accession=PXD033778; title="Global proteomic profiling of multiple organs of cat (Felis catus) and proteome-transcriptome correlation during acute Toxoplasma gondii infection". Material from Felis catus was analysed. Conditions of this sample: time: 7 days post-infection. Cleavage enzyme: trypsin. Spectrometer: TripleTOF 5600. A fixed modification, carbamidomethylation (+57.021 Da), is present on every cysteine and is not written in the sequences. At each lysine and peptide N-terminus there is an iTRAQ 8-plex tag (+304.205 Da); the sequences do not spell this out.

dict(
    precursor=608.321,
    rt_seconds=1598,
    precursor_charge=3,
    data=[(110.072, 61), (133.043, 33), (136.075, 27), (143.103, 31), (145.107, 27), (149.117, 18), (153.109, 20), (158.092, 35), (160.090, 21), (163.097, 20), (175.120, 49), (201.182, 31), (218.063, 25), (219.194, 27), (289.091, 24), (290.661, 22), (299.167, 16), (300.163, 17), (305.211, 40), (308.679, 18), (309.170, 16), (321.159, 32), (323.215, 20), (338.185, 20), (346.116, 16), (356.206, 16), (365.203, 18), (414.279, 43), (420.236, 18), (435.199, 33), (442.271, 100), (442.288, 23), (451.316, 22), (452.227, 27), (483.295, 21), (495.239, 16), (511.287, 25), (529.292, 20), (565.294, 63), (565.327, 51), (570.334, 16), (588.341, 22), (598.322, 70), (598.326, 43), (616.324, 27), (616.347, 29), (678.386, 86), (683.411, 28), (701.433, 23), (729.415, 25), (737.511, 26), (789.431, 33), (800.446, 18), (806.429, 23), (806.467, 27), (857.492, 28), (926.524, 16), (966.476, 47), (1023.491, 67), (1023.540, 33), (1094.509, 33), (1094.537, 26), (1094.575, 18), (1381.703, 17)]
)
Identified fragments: y_1 at 175.120 | y_2 at 338.185 | y_3 at 452.227 | y_5 at 678.386 | y_6 at 806.467 | y_7 at 966.476 | y_8 at 1023.491 | y_9 at 1094.537 | y_12 at 1381.703 | b_1 at 442.271 | b_3 at 616.347 | b_4 at 729.415 | b_5 at 800.446 | b_6 at 857.492 | y_1-NH3 at 158.092 | y_2-NH3 at 321.159 | y_3-NH3 at 435.199 | y_6-NH3 at 789.431 | b_2-H2O at 511.287 | b_3-H2O at 598.326 | b_4-H2O++ at 356.206 | b_6-H2O++ at 420.236 | a_1 at 414.279 | a_3 at 588.341 | int GCQ at 346.116 | immonium H at 110.072 | immonium C(cam) at 133.043 | immonium Y at 136.075 | cleaved tag at 305.211
Putative IDs:
#1 HSSLAGCQIINYR (0.99)
Calculated mass: 1821.9463 Da | Intensity explained: 54% | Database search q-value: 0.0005 | From protein: Clathrin heavy chain (CLTC, A0ABI7Z5T9) | Organism: Felis catus | Observed mass: 1821.941 Da